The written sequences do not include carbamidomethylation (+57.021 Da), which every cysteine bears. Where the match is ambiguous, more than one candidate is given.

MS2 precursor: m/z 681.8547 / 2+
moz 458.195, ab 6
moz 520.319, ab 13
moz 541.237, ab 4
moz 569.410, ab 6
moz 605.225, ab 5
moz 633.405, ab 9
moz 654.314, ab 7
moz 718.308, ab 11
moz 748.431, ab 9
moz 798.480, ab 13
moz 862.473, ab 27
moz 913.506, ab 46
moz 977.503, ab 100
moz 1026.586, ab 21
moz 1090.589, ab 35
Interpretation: GNTLDNDIM[Oxidation]LIK 99%
Modifications: oxidation on M9
Elemental formula: C57H99N15O21S
Error: +6.4 ppm
Explained intensity: 89%
Protein: Trypsin (P00761)
Organism: Sus scrofa
Fragment annotation:
m/z 520.32: y4
m/z 569.41: y5-64
m/z 633.41: y5
m/z 748.43: y6
m/z 798.48: y7-64
m/z 862.47: y7
m/z 913.51: y8-64
m/z 977.50: y8
m/z 1026.59: y9-64
m/z 1090.59: y9

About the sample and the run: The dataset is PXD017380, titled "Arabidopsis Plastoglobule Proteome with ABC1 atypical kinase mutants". Sample: Arabidopsis thaliana. Sample details: strain: Col-0; time: 2.5 weeks growth; medium: soil, 16 hour photoperiod. The peptides result from digestion with trypsin. For these measurements the instrument was Q Exactive.